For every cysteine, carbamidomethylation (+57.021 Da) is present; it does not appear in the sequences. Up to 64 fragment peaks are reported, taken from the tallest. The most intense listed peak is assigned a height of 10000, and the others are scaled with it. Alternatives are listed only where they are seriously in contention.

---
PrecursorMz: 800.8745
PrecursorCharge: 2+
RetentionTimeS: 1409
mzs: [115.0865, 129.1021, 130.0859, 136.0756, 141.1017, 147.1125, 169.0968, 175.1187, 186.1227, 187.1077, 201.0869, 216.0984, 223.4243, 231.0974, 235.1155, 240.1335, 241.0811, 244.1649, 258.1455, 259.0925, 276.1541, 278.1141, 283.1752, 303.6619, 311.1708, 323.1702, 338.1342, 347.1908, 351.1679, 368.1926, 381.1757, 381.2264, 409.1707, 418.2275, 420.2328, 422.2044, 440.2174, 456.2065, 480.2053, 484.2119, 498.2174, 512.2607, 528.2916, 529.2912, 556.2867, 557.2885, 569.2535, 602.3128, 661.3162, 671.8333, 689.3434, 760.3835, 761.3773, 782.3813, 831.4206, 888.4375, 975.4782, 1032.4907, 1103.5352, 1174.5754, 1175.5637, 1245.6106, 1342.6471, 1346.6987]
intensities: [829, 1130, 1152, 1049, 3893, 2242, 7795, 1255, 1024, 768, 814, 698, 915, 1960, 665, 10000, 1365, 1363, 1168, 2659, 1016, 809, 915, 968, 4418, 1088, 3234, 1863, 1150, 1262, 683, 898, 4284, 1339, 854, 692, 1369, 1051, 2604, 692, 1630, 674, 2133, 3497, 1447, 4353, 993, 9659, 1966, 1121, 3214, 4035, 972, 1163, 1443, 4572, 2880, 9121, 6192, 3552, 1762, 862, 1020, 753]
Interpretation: EEPAAAGSGAASPSAAEK
ID confidence: 99%
Mods: none; Chemical formula: C65H105N19O28; Calculated monoisotopic mass: 1599.7376 Da; Precursor mass error: -2.0 ppm; Explained intensity: 74%; Bond coverage: 15 of 17; Protein: Myristoylated alanine-rich C-kinase substrate (MARCKS, P29966); Protein positions: 70-87; Organism: Homo sapiens; Measured neutral mass: 1599.734 Da; Order not shown by the fragments: P13-S14
Fragment ions: 240.1335 [PAA internal]; 602.3128 [y6]; 1032.4907 [y12]; 169.0968 [PA internal]; 1103.5352 [y13]; 888.4375 [y10]; 311.1708 [PAAA internal]; 409.1707 [b4-H2O]; 760.3835 [y8]; 141.1017 [PA-CO internal]; 1174.5754 [y14]; 338.1342 [b3-H2O]; 689.3434 [y7]; 975.4782 [y11]; 259.0925 [b2]; 480.2053 [b5-H2O]; 147.1125 [y1]; 231.0974 [a2]; 347.1908 [y3]; 498.2174 [b5]; 831.4206 [y9]; 241.0811 [b2-H2O]; 418.2275 [y4]; 368.1926 [PAAAG internal]; 258.1455 [y2-H2O]; 130.0859 [y1-NH3]; 129.1021 [y1-H2O]; 671.8333 [y16++]; 456.2065 [PSAAE internal]; 1342.6471 [y16]; 276.1541 [y2]; 569.2535 [b6]; 1245.6106 [y15]; 201.0869 [AE internal]; 216.0984 [AGS internal]

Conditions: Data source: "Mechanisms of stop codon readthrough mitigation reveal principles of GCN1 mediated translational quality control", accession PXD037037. The study covers Caenorhabditis elegans and Homo sapiens. The enzyme used for digestion was trypsin. Note that the data were acquired on Q Exactive HF with HCD fragmentation.